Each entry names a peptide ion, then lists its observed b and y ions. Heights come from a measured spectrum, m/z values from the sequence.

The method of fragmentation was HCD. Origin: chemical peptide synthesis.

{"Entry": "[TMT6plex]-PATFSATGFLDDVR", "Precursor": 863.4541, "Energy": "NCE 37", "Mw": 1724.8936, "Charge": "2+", "mz": [175.119,274.187,389.214,398.260,499.308,504.241,646.376,733.408,804.445,821.415,905.493,922.463,962.514,993.500,1080.532,1109.583,1227.600,1328.648,1337.694,1452.721], "intensity": [19.0,100.0,16.0,11.0,10.0,1.0,5.0,6.0,5.0,2.0,3.0,1.0,4.0,1.0,2.0,3.0,2.0,2.0,2.0,3.0], "annotation": ["y1","y2","y3","b2","b3","y4","b4","b5","b6","y7","b7","y8","b8","y9","y10","b9","y11","y12","b11","b12"]}

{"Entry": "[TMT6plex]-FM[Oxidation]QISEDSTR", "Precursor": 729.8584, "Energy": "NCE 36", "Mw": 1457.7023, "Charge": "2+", "mz": [175.119,276.167,363.199,377.239,478.226,524.274,607.268,652.333,694.300,765.417,807.384,852.449,935.443,981.491,1082.478,1096.518,1183.550], "intensity": [35.0,6.0,100.0,30.0,20.0,6.0,5.0,11.0,15.0,9.0,10.0,4.0,14.0,4.0,5.0,13.0,3.0], "annotation": ["y1","y2","y3","b1","y4","b2","y5","b3","y6","b4","y7","b5","y8","b6","y9","b7","b8"]}

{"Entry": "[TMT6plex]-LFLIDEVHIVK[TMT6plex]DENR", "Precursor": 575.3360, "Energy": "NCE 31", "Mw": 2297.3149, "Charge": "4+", "mz": [175.119,289.162,343.254,413.905,418.204,445.748,446.928,489.942,495.283,528.284,551.825,565.979,598.847,603.407,620.354,627.713,655.390,669.888,670.727,708.742,716.491,734.409,791.923,831.518,848.465,960.560,1059.629], "intensity": [3.1,18.8,6.2,65.6,12.5,6.2,21.9,12.5,56.2,9.4,81.2,3.1,25.0,46.9,100.0,9.4,6.2,15.6,12.5,3.1,15.6,9.4,34.4,37.5,6.2,50.0,28.1], "annotation": ["y1","y2","b1","y8(3+)","y3","y5(2+)","y9(3+)","y10(3+)","y6(2+)","y11(3+)","y7(2+)","y12(3+)","b8(2+)","b3","y8(2+)","b12(3+)","b9(2+)","y9(2+)","b13(3+)","b14(3+)","b4","y10(2+)","y11(2+)","b5","y12(2+)","b6","b7"]}

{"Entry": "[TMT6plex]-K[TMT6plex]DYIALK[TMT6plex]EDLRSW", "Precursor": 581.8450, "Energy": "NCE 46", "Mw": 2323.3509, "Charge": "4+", "mz": [205.097,292.129,294.218,351.731,433.263,448.230,489.805,507.332,525.323,561.314,581.865,587.428,588.689,626.383,673.885,676.341,702.455,811.959,865.518,882.529,978.602,1049.640], "intensity": [14.0,12.0,5.0,100.0,25.0,4.0,14.0,4.0,16.0,44.0,5.0,1.0,14.0,2.0,1.0,3.0,5.0,2.0,2.0,1.0,2.0,2.0], "annotation": ["y1","y2","b1(2+)","b2(2+)","b3(2+)","y3","b4(2+)","b7(3+)","b5(2+)","y4","b6(2+)","b1","b9(3+)","b10(3+)","y9(2+)","y5","b2","y11(2+)","b3","b9(2+)","b4","b5"]}

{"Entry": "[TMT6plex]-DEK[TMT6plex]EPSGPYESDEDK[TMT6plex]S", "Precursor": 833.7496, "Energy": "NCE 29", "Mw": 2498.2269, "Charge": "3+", "mz": [345.197,416.252,463.308,474.240,480.774,529.300,572.816,578.335,601.327,649.801,678.312,707.377,731.385,770.354,795.906,822.404,839.422,896.936,909.436,960.540,961.457,1013.505,1018.970,1038.479,1078.026,1144.625,1298.595,1355.616,1539.701], "intensity": [41.7,12.5,79.2,12.5,100.0,12.5,41.7,16.7,50.0,12.5,8.3,37.5,37.5,12.5,66.7,20.8,16.7,50.0,45.8,25.0,12.5,12.5,62.5,16.7,25.0,8.3,12.5,12.5,25.0], "annotation": ["b1","b3(2+)","y2","b2","b4(2+)","b5(2+)","b6(2+)","y3","b7(2+)","y9(2+)","y10(2+)","y4","b9(2+)","y12(2+)","b10(2+)","y5","b11(2+)","b12(2+)","y6","b4","b13(2+)","y14(2+)","b14(2+)","y7","y15(2+)","b6","y9","y10","y12"]}

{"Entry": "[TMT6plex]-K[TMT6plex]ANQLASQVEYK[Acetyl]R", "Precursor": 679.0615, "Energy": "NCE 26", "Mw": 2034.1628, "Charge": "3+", "mz": [175.119,294.218,329.736,345.224,386.758,432.732,450.787,476.248,507.329,508.288,542.848,586.364,587.428,637.330,650.393,699.927,736.399,764.448,772.508,845.980,864.457,900.567,931.033,951.489,1013.651,1022.527,1084.688,1135.611,1263.669], "intensity": [24.0,8.0,8.0,4.0,22.0,1.0,78.0,2.0,100.0,24.0,87.0,31.0,2.0,16.0,39.0,26.0,15.0,32.0,2.0,7.0,5.0,2.0,5.0,21.0,2.0,20.0,2.0,6.0,1.0], "annotation": ["y1","b1(2+)","b2(2+)","y2","b3(2+)","y6(2+)","b4(2+)","y7(2+)","b5(2+)","y3","b6(2+)","b7(2+)","b1","y4","b8(2+)","b9(2+)","y5","b10(2+)","b3","b11(2+)","y6","b4","b12(2+)","y7","b5","y8","b6","y9","y10"]}

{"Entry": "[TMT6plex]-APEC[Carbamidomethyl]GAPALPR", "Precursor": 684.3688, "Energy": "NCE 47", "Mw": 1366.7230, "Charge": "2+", "mz": [175.119,272.172,301.207,385.256,398.260,456.293,527.303,553.346,624.383,681.404,687.333,744.355,815.392,841.435,912.445,970.477,983.482,1067.530], "intensity": [62.0,68.0,100.0,10.0,10.0,5.0,20.0,37.0,6.0,14.0,11.0,41.0,44.0,19.0,4.0,6.0,5.0,17.0], "annotation": ["y1","y2","b1","y3","b2","y4","b3","y5","y6","y7","b4","b5","b6","y8","b7","y9","b8","y10"]}

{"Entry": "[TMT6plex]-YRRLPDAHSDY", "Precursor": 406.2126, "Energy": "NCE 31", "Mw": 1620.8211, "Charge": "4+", "mz": [182.081,235.817,275.171,297.108,344.205,353.222,367.884,393.234,409.764,413.570,442.581,458.290,480.923,515.803,549.335,551.322,592.236,619.851], "intensity": [24.0,2.0,1.0,7.0,65.0,4.0,10.0,3.0,1.0,35.0,11.0,5.0,27.0,100.0,1.0,40.0,1.0,8.0], "annotation": ["y1","b3(3+)","b2(2+)","y2","b6(3+)","b3(2+)","b7(3+)","b1","b4(2+)","b8(3+)","b9(3+)","b5(2+)","b10(3+)","b6(2+)","b2","b7(2+)","y5","b8(2+)"]}

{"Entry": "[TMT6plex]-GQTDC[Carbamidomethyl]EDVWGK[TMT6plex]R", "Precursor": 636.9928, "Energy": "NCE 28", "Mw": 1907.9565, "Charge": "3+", "mz": [175.119,287.192,295.203,388.242,415.250,437.777,495.290,516.298,589.398,639.827,697.340,747.864,775.478,791.356,867.930,874.546,920.398,989.573,1035.425,1134.494,1278.646,1393.673], "intensity": [18.9,8.1,5.4,5.4,10.8,100.0,13.5,8.1,5.4,32.4,2.7,5.4,8.1,8.1,18.9,5.4,8.1,2.7,67.6,10.8,2.7,2.7], "annotation": ["y1","b1","y3(2+)","y4(2+)","b2","y5(2+)","y6(2+)","b3","y3","y8(2+)","y9(2+)","y10(2+)","y4","b5","b11(2+)","y5","b6","y6","b7","b8","y8","y9"]}

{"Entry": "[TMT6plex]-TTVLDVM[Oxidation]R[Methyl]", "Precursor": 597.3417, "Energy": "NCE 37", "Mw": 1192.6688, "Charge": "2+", "mz": [189.135,331.218,432.266,435.238,531.334,644.418,663.349,759.445,858.513,863.466,1005.549], "intensity": [46.0,20.0,16.0,17.0,29.0,17.0,1.0,100.0,20.0,2.0,2.0], "annotation": ["y1","b1","b2","y3","b3","b4","y5","b5","b6","y7","b7"]}